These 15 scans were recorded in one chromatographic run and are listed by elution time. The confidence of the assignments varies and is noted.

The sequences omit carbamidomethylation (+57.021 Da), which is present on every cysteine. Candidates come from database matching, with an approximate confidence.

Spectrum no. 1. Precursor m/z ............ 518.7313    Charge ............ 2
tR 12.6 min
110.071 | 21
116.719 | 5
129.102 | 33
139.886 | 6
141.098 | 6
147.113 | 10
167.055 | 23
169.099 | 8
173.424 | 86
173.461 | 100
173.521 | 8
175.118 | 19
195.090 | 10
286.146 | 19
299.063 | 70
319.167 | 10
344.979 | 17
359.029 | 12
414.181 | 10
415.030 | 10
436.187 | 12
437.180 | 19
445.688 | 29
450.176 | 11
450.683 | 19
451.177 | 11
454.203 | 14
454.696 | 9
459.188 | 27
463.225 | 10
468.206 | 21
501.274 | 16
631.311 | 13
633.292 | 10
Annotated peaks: none
Best hit: unknown
Measured neutral mass: 1035.448 Da

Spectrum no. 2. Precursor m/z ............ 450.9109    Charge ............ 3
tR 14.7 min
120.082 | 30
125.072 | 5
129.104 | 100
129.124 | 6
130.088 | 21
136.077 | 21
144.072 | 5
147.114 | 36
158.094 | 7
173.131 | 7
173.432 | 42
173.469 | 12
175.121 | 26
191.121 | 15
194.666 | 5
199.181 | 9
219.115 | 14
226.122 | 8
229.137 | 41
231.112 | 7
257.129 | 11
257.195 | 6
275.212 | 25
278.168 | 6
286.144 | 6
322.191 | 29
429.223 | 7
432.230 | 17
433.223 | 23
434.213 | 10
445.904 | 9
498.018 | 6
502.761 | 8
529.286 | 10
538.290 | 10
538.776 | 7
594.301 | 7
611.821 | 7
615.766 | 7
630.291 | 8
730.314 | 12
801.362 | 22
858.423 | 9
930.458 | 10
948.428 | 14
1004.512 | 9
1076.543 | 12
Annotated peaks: none
Best hit: no peptide assigned
Measured neutral mass: 1349.711 Da

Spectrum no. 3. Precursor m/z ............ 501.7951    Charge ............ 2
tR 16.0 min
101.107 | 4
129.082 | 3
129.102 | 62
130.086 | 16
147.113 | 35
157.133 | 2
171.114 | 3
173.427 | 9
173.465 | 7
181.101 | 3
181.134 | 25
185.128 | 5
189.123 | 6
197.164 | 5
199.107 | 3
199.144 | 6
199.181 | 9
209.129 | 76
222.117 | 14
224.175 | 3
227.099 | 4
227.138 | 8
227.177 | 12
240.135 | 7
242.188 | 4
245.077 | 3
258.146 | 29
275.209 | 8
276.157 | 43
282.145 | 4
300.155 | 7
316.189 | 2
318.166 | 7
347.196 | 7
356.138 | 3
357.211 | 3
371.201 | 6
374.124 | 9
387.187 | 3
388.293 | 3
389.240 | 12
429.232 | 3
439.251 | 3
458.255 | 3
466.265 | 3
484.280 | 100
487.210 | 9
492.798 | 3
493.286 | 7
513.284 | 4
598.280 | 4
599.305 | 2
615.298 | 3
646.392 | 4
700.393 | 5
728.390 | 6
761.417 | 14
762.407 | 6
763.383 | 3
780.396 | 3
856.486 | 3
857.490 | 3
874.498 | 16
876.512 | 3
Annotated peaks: 147.11 [y1 +K]; 275.21 [y2 +K]; 388.29 [y3 +I]; 646.39 [y5 +EE]; 761.42 [y6 +D]; 874.50 [y7 +L]; 242.19 [b2 +KL]; 357.21 [b3 +D]; 615.30 [b5 +EE]; 728.39 [b6 +I]; 856.49 [b7 +K]; 129.10 [y1-H2O]; 130.09 [y1-NH3]; 429.23 [y7-NH3 2+]; 224.18 [b2-H2O]; 598.28 [b5-NH3]; 101.11 [a1]; 700.39 [a6]; 492.80 [p-H2O 2+]; 493.29 [p-NH3 2+]; 857.49 [b7 isotope]
Best hit: KLDEEIKK (probable, 85%)
Formula: C44H79N11O15; Share of listed intensity explained: 30%; Measured neutral mass: 1001.576 Da

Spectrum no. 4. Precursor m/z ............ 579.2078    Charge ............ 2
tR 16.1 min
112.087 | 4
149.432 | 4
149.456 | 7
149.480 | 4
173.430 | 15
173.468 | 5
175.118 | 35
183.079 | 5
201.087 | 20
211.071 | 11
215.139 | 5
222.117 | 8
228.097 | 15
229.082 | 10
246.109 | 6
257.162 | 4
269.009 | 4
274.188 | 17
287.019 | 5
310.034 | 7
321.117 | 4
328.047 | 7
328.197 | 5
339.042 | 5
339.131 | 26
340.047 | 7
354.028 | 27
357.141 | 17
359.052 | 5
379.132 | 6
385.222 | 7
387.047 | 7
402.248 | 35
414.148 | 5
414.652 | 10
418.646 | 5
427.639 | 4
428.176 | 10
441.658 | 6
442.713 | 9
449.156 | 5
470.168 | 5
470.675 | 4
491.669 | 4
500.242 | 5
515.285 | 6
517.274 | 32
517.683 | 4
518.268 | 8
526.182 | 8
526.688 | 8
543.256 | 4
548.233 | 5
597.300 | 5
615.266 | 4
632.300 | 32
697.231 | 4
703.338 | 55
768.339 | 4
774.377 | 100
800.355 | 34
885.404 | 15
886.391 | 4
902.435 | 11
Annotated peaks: none
Best hit: unidentified
Measured neutral mass: 1156.401 Da

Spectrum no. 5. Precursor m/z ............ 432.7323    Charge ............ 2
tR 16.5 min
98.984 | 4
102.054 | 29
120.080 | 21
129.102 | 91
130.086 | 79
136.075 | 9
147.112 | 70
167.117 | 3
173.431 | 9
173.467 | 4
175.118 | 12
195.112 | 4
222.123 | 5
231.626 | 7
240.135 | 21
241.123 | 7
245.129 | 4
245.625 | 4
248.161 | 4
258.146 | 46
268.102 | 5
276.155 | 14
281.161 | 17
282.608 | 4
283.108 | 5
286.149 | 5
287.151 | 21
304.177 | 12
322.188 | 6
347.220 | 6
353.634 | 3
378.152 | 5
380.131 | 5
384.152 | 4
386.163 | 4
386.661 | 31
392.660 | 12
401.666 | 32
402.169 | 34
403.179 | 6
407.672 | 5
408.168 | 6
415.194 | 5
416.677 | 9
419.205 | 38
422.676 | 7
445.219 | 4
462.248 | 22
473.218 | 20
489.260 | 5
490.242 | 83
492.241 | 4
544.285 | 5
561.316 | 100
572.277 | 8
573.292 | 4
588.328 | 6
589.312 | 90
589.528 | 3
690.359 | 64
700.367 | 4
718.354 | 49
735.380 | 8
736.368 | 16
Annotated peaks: 147.11 [y1 +K]; 276.16 [y2 +E]; 304.18 [b2 +FR]; 419.21 [b3 +D]; 490.24 [b4 +A]; 245.63 [b4 2+]; 589.31 [b5 +V]; 718.35 [b6 +E]; 129.10 [y1-H2O]; 130.09 [y1-NH3]; 258.15 [y2-H2O]; 700.37 [y6-NH3]; 287.15 [b2-NH3]; 473.22 [b4-NH3]; 462.25 [a4]; 561.32 [a5]; 690.36 [a6]; 102.05 [imm E]; 120.08 [imm F]
Best hit: FRDAVEK (likely, 70%)
Measured neutral mass: 863.450 Da

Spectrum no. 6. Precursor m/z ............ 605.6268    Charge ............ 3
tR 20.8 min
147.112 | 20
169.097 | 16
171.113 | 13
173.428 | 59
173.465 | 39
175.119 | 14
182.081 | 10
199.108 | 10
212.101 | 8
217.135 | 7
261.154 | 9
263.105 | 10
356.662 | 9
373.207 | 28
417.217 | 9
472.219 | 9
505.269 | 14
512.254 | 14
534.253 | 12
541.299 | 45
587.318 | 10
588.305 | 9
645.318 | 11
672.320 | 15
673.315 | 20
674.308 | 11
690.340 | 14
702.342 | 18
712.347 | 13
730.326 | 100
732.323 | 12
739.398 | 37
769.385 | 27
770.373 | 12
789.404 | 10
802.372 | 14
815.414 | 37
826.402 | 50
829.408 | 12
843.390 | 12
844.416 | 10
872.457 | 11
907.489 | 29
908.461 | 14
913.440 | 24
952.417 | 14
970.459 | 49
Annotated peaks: none
Best hit: no confident match
Measured neutral mass: 1813.859 Da

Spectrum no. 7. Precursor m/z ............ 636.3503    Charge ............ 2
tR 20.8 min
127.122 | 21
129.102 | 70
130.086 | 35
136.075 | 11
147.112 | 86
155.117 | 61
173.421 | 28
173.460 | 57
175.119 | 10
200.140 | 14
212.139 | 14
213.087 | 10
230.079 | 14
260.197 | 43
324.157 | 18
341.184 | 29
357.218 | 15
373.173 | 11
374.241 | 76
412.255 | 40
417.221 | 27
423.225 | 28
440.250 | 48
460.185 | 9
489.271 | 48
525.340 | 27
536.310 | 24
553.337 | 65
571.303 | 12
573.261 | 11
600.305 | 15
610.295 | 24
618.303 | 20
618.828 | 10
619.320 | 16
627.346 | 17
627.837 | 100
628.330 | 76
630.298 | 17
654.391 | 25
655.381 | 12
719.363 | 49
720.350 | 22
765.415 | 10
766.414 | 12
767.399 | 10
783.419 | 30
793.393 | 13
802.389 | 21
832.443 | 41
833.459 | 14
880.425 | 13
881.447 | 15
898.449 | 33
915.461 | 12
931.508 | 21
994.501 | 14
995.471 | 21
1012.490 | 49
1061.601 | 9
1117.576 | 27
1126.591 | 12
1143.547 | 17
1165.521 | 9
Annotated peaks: none
Best hit: no reliable match
Measured neutral mass: 1270.686 Da

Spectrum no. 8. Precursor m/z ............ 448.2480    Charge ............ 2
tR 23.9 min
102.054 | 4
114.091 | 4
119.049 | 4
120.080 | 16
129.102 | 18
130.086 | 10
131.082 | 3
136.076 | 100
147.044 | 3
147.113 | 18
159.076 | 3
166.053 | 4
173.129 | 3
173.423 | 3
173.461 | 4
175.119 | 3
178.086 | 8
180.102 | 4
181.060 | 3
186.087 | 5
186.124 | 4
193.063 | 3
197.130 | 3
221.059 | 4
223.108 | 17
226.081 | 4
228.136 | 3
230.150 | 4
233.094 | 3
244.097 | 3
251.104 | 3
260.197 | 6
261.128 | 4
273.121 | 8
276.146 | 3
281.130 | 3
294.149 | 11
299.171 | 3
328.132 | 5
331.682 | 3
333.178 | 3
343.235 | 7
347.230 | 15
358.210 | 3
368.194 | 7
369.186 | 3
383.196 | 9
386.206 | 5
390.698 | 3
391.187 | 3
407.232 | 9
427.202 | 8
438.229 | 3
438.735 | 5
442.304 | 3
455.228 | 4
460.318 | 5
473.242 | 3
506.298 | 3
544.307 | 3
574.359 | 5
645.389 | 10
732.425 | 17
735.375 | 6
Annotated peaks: 147.11 [y1 +K]; 260.20 [y2 +L]; 347.23 [y3 +S]; 460.32 [y4 +I]; 574.36 [y5 +N]; 645.39 [y6 +A]; 732.43 [y7 +S]; 251.10 [b2 +YS]; 129.10 [y1-H2O]; 130.09 [y1-NH3]; 442.30 [y4-H2O]; 233.09 [b2-H2O]; 223.11 [a2]; 294.15 [a3]; 131.08 [SA-CO internal]; 159.08 [SA internal]; 186.09 [AN internal]; 228.14 [NI internal]; 273.12 [SAN internal]; 299.17 [ANI internal]; 386.21 [SANI internal]; 136.08 [imm Y]
Best hit: YSANISLK (confident, 99%)
Formula: C40H66N10O13; Share of listed intensity explained: 59%; Species: Fusobacterium nucleatum; Measured neutral mass: 894.481 Da

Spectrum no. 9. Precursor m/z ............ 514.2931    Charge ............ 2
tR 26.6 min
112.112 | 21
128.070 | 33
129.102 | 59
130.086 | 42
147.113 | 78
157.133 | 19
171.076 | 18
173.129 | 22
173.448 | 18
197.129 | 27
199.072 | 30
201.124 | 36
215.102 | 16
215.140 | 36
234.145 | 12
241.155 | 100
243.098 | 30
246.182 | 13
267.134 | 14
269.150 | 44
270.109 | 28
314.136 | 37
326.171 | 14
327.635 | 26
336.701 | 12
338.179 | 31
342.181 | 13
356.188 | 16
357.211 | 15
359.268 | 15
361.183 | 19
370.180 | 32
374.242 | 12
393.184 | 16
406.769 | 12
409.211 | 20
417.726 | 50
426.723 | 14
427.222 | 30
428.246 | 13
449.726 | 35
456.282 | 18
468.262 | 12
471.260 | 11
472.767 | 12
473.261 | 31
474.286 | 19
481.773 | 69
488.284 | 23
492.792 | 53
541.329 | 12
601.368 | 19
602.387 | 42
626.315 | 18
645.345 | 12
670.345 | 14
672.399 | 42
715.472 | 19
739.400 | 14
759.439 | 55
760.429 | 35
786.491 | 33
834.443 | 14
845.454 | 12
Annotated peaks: none
Best hit: not identified
Measured neutral mass: 1026.572 Da

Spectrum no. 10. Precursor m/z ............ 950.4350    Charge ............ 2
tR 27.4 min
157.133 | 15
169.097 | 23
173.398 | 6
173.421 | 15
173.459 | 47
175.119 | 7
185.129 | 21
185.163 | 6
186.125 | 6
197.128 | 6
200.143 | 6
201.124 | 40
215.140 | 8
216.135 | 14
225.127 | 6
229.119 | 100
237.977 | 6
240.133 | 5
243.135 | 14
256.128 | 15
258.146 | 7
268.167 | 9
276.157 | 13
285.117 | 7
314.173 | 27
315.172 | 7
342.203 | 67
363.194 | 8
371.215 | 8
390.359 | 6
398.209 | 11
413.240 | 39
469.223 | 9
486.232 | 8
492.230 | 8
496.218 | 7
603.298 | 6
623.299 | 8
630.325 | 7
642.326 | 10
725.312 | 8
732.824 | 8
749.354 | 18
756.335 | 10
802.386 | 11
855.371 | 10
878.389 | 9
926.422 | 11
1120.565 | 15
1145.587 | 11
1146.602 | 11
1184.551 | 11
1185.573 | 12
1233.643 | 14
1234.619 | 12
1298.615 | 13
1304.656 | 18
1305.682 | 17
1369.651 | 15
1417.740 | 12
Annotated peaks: none
Best hit: unidentified
Measured neutral mass: 1898.855 Da

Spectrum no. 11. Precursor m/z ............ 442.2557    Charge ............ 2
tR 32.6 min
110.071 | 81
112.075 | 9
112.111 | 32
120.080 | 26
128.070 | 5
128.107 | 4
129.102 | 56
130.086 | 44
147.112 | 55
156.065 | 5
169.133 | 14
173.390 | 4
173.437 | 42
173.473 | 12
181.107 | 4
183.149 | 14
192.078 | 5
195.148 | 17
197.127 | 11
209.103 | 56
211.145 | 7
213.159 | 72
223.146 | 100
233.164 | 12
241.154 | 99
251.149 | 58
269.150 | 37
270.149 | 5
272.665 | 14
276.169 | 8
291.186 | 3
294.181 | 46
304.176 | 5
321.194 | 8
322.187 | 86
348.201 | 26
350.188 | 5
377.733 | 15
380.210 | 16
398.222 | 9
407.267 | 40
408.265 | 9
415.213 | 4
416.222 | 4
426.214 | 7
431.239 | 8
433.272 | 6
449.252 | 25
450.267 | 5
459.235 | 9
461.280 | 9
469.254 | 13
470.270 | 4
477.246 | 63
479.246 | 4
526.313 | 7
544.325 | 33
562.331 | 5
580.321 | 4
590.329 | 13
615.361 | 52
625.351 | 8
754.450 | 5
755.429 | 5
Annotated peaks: none
Best hit: no reliable match
Measured neutral mass: 882.497 Da

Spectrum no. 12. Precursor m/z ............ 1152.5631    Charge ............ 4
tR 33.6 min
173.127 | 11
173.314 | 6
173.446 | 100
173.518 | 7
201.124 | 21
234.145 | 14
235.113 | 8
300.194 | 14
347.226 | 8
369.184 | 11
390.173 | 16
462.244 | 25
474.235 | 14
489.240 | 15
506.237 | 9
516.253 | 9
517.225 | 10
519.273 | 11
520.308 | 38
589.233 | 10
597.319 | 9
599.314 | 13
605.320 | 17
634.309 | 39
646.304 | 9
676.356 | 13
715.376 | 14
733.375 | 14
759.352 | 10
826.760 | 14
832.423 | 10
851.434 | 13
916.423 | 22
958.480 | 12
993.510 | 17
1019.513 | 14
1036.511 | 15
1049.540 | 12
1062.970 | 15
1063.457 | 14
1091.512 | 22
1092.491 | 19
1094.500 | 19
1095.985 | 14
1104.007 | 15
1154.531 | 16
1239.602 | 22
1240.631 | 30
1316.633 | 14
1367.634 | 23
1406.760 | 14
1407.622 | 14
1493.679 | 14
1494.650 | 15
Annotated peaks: none
Best hit: no peptide assigned
Measured neutral mass: 4606.223 Da

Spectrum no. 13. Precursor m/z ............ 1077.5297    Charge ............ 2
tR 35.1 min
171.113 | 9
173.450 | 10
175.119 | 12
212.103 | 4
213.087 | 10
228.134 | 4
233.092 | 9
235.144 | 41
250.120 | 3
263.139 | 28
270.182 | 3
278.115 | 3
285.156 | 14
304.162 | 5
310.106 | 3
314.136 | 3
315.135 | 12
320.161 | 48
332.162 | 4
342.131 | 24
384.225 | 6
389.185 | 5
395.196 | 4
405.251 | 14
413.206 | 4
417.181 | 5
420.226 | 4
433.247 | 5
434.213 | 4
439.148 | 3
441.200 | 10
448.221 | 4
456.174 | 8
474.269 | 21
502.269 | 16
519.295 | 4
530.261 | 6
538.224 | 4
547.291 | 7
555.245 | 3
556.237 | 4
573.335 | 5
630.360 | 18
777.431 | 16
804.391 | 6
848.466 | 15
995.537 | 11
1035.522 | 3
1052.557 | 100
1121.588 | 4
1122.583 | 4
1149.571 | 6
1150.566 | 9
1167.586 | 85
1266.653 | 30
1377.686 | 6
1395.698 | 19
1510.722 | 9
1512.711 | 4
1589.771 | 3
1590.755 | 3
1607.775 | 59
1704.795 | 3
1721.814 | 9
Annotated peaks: none
Best hit: no confident match
Measured neutral mass: 2153.045 Da
Several fragments fit a peptide of similar m/z: YVGLNPDEVNGFAFGVGIER [z=2] - 175.12 [y1]; 263.14 [b2]; 304.16 [y2]; 320.16 [b3]; 433.25 [b4]; 474.27 [y4]; 547.29 [b5]; 573.34 [y5]; 630.36 [y6]; 777.43 [y7]; 848.47 [y8]; 995.54 [y9]; 1052.56 [y10]

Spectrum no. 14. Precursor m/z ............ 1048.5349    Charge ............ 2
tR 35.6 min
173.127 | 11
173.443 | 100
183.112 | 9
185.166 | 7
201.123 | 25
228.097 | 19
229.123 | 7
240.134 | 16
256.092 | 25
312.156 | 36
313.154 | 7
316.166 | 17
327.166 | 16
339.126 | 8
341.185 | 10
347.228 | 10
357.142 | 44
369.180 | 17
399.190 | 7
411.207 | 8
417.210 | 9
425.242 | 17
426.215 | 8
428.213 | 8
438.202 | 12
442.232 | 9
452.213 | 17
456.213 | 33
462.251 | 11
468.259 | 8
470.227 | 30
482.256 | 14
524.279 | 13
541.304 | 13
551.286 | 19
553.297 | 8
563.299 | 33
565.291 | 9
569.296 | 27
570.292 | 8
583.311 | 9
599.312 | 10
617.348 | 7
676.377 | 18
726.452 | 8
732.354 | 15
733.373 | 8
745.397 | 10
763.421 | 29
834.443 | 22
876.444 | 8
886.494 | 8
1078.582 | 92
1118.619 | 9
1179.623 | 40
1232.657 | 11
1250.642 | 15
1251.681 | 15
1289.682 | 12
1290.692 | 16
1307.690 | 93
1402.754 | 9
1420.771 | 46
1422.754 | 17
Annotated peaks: none
Best hit: not identified
Measured neutral mass: 2095.055 Da

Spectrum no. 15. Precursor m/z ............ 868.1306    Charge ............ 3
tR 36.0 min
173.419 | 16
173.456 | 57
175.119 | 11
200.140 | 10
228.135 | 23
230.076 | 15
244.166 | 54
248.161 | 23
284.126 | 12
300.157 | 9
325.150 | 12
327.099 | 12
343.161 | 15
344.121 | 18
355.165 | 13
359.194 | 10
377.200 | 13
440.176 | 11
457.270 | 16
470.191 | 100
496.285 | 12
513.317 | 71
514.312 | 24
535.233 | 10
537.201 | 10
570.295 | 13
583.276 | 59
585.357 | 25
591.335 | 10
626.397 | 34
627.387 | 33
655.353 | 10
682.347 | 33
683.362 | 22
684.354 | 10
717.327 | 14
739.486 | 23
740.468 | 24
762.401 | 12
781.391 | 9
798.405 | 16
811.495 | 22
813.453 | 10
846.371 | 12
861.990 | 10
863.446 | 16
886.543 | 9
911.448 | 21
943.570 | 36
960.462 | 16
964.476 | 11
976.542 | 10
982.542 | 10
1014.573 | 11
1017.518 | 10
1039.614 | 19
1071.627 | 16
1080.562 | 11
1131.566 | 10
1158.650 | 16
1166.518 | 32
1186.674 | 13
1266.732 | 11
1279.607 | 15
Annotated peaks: none
Best hit: unassigned
Measured neutral mass: 2601.370 Da

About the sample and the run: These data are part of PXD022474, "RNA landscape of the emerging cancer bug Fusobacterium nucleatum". The sample material stems from Fusobacterium nucleatum subsp. nucleatum ATCC 23726. Recorded for this sample: strain: ATCC 23726. The peptides result from digestion with trypsin. Mass spectrometer: Orbitrap Fusion. Fragmentation method: HCD.